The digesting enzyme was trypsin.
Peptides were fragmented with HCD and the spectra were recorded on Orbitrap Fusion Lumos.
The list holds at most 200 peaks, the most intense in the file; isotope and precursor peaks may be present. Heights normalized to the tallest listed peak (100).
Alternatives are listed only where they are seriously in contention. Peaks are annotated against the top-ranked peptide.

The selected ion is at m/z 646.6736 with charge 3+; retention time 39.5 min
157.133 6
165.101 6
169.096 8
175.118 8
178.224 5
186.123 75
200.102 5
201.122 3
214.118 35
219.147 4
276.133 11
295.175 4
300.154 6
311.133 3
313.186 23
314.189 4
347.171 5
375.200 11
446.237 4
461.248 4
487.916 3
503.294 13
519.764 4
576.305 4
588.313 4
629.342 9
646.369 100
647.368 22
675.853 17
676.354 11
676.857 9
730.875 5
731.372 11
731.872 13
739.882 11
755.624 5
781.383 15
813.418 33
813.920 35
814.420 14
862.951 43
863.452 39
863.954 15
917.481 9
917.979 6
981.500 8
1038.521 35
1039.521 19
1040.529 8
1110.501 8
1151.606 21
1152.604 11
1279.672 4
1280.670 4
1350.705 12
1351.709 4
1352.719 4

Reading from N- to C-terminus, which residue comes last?
Arginine, written R.

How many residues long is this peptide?
17 amino acid residues.

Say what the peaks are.
175.12 y1+ +R, 375.20 y3+ +AE, 503.29 y4+ +K, 781.38 y6+ +YD, 981.50 y8+ +TV, 1038.52 y9+ +G, 519.76 y9++, 1151.61 y10+ +L, 576.31 y10++, 1279.67 y11+ +Q, 1350.71 y12+ +A, 675.85 y12++, 739.88 y13++ +Q, 813.42 y14++ +F, 862.95 y15++ +V, 214.12 b2+ +NV, 313.19 b3+ +V, 588.31 b5+ +FQ, 730.88 y13-H2O++, 731.37 y13-NH3++, 295.18 b3-H2O+, 186.12 a2+, 200.10 int. QA, 201.12 int. TV, 276.13 int. FQ, 347.17 int. FQA, 446.24 int. VFQA, 314.19 b3+ M+1, 676.35 y12++ M+1, 676.86 y12++ M+2, 731.87 y13-NH3++ M+1, 813.92 y14++ M+1, 814.42 y14++ M+2, 863.45 y15++ M+1, 863.95 y15++ M+2, 1039.52 y9+ M+1, 1040.53 y9+ M+2, 1152.60 y10+ M+1, 1280.67 y11+ M+1, 1351.71 y12+ M+1, 1352.72 y12+ M+2

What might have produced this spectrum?
NVVFQAQLGTVYDKAER (confidence 99%)